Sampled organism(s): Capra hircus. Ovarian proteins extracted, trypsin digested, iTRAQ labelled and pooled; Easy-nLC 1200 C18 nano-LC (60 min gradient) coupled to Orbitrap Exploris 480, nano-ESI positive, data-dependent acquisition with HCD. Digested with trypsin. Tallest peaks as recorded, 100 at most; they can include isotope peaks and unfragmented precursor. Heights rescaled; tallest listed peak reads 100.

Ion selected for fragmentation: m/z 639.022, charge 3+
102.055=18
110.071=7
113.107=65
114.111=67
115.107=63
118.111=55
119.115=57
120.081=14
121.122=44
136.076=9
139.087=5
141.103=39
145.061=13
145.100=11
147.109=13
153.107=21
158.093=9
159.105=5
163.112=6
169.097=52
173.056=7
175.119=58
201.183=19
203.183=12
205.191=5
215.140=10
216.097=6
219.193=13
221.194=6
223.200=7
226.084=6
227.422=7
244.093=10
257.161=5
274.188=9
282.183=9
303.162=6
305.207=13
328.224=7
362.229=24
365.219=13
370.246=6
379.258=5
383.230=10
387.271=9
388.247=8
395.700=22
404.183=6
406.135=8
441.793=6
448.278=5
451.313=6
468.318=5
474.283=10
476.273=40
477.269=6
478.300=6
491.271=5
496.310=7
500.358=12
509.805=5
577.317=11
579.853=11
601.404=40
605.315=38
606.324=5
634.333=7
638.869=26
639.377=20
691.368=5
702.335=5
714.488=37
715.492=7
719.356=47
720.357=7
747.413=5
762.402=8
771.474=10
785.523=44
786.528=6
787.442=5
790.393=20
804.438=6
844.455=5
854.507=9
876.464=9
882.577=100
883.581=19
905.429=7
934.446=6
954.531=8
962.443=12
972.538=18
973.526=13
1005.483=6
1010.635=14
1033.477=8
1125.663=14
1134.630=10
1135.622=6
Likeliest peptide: (+304.21)-GNENAN(+0.98)GAPAITLLVR (99%)
Modifications: an iTRAQ 8-plex tag on the N-terminus and deamidation on N6
Molecular formula: C75[13C]7H139N24[15N]O27
Calculated monoisotopic mass: 1914.0477 Da
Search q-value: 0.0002
Residues the ladder does not order: none
Interpreted peaks: 102.055 immonium E | 113.107 reporter | 114.111 reporter | 115.107 reporter | 118.111 reporter | 119.115 reporter | 121.122 reporter | 141.103 internal AP-CO | 145.061 internal N(+0.98)G-CO | 158.093 y1-NH3 | 169.097 internal AP | 173.056 internal N(+0.98)G | 175.119 y1 | 215.140 internal IT | 216.097 internal NE-CO | 226.084 internal NE-H2O | 244.093 internal NE | 257.161 y2-NH3 | 274.188 y2 | 282.183 internal PAI | 328.224 internal ITL | 362.229 b1 | 370.246 y3-NH3 | 383.230 internal PAIT | 387.271 y3 | 441.793 y8^2+ | 448.278 a2 | 476.273 b2 | 496.310 internal PAITL | 500.358 y4 | 577.317 a3 | 601.404 y5 | 605.315 b3 | 606.324 b3 M+1 | 691.368 a4 | 702.335 b4-NH3 | 714.488 y6 | 715.492 y6 M+1 | 719.356 b4 | 720.357 b4 M+1 | 762.402 a5 | 785.523 y7 | 786.528 y7 M+1 | 790.393 b5 | 882.577 y8 | 883.581 y8 M+1 | 905.429 b6 | 962.443 b7 | 1005.483 a8 | 1010.635 y10 | 1033.477 b8 | 1125.663 y11